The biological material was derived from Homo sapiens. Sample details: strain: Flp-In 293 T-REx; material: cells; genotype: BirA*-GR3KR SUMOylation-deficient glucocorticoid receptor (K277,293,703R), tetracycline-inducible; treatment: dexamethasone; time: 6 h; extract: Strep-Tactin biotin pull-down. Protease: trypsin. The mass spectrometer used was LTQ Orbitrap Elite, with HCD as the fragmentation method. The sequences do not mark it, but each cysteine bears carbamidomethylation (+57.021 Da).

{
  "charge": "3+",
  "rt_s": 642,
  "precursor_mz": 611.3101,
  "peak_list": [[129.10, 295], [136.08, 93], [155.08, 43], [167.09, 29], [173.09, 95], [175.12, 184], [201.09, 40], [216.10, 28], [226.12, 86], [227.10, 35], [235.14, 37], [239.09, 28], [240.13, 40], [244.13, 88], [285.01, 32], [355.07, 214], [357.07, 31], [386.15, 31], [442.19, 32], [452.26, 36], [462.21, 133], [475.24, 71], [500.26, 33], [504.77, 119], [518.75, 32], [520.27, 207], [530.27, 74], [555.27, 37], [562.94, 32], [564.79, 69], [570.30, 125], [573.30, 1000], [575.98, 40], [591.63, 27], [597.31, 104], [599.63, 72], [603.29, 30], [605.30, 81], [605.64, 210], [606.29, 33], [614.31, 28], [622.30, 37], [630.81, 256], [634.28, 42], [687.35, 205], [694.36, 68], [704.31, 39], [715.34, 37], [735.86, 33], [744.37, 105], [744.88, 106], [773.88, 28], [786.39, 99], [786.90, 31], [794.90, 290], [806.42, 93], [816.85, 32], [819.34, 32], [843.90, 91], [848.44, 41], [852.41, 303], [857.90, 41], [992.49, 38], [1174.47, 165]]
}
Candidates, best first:
  KDTNIDHGQPRPPSNR (prob. 0.99)
Modified residues: none
Molecular formula: C75H122N28O26
Backbone bonds with an ion: 9 of 15
Organism: Homo sapiens
Matched peaks:
175.12  y1+
570.30  y5+
504.77  y9++
573.30  y10++
630.81  y11++
687.35  y12++
744.37  y13++
794.90  y14++
530.27  y14+++
852.41  y15++
244.13  b2+
173.09  b3++
806.42  y7-NH3+
564.79  y10-NH3++
622.30  y11-NH3++
735.86  y13-NH3++
786.39  y14-NH3++
843.90  y15-NH3++
226.12  b2-H2O+
227.10  b2-NH3+
442.19  b4-NH3+
555.27  b5-NH3+
605.30  precursor-H2O+++
605.64  precursor-NH3+++
216.10  internal-TN
744.88  y13++ iso1